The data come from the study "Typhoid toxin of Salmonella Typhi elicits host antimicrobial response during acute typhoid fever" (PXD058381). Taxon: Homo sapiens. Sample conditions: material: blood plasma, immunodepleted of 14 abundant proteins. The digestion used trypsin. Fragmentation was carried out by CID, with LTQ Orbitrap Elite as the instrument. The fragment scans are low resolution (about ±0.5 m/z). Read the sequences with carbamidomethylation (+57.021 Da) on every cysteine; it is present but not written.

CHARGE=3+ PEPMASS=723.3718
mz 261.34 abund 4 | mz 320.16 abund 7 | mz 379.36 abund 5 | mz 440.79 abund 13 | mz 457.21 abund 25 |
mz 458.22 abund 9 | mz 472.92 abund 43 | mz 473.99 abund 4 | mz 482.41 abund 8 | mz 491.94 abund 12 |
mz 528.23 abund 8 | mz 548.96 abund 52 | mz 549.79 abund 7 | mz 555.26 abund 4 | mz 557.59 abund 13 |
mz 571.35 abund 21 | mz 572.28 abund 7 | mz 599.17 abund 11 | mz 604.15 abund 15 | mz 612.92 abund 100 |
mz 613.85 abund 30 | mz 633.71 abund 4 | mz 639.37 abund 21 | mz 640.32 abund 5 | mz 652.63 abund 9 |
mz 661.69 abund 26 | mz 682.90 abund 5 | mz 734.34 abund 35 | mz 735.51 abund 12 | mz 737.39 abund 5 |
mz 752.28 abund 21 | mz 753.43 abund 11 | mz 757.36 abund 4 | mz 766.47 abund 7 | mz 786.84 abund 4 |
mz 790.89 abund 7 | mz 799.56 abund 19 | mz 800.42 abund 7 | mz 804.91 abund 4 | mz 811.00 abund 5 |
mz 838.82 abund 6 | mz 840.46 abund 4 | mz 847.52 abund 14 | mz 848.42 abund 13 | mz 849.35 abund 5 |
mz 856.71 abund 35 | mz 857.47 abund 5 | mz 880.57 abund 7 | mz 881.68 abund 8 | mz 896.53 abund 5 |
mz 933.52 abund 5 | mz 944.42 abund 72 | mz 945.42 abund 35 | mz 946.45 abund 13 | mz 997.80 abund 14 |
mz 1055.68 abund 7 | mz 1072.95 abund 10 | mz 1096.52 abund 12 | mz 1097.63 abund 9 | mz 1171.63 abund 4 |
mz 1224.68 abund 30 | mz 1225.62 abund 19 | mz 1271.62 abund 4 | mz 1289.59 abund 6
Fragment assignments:
* 457.21 = y4+
* 571.35 = y5+
* 734.34 = y6+
* 944.42 = y8+
* 472.92 = y8++
* 838.82 = y14++
* 379.36 = b3+
* 639.37 = b5+
* 320.16 = b5++
* 752.28 = b6+
* 880.57 = b7+
* 440.79 = b7++
* 1096.52 = b9+
* 548.96 = b9++
* 1224.68 = b10+
* 612.92 = b10++
* 661.69 = b11++
* 799.56 = b13++
* 856.71 = b14++
* 933.52 = b16++
* 997.80 = b17++
* 1271.62 = y11-NH3+
* 847.52 = y7+ or b14-H2O++
* 458.22 = y4+ isotope
* 572.28 = y5+ isotope
* 640.32 = b5+ isotope
* 735.51 = y6+ isotope
* 753.43 = b6+ isotope
* 945.42 = y8+ isotope
* 1097.63 = b9+ isotope
* 1225.62 = b10+ isotope
Peptide call: [Formyl]-RGHLFLQTDQPIYNPGQR (85%)
Mods: formylation on the N-terminus
Formula: C96H146N30O28
Calculated mass: 2167.0923 Da
Explained intensity: 73%
Measured neutral mass: 2167.094 Da